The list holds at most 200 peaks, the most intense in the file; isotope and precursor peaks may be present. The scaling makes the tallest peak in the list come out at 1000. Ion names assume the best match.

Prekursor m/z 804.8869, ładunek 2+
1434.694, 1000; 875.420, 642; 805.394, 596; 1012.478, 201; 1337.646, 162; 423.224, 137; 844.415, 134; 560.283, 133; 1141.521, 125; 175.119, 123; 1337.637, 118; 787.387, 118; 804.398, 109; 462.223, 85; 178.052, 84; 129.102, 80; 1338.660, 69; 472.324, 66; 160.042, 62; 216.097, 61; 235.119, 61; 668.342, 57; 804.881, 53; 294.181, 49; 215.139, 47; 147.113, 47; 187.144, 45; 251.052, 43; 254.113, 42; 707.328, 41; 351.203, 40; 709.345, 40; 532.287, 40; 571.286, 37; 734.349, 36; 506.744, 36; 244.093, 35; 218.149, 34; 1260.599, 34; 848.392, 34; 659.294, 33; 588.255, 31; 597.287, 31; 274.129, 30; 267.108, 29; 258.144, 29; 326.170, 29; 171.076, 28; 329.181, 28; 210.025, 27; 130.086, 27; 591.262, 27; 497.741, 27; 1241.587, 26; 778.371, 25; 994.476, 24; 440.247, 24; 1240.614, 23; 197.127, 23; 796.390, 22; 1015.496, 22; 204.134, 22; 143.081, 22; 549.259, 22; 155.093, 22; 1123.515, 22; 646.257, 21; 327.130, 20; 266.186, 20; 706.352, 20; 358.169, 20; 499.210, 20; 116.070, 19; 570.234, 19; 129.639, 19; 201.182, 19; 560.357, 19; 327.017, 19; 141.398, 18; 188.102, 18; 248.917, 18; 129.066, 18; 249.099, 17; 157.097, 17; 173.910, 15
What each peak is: [(175.12, "y1"), (462.22, "y4"), (549.26, "y5"), (707.33, "y7"), (778.37, "y8"), (875.42, "y9"), (1012.48, "y10"), (506.74, "y10++"), (1141.52, "y11"), (1337.65, "y13"), (1434.69, "y14"), (597.29, "b6"), (734.35, "b7"), (994.48, "y10-H2O"), (497.74, "y10-H2O++"), (1123.52, "y11-H2O"), (709.35, "y14-NH3++"), (254.11, "b3-H2O"), (706.35, "a7"), (804.88, "precursor++"), (129.07, "internal AG"), (197.13, "internal PV"), (235.12, "internal HP"), (249.10, "internal EH-H2O"), (267.11, "internal EH"), (294.18, "internal PPV"), (326.17, "internal PVE"), (423.22, "internal PPVE"), (560.28, "internal PPVEH"), (1338.66, "y13 M+1")]
Possible peptides: {"SSPPVEHPAGTSTADR": "99%"}
Modified residues: none
Theoretical neutral mass: 1607.7540 Da
Explained intensity: 55%
Source protein: Ankycorbin (Rai14, Q5U312)
Residues: 411-426
Taxon: Rattus norvegicus
Precursor neutral mass: 1607.759 Da
Order taken from the database: P4-V5, G10-T11, T13-D15

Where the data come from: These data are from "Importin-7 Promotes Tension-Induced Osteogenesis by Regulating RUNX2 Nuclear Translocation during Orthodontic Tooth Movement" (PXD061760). The sample material stems from Rattus norvegicus. The digesting enzyme was trypsin. Mass spectrometer: Q Exactive. The peak lists were processed by MaxQuant, which moves fragments of known charge to their 1+ m/z.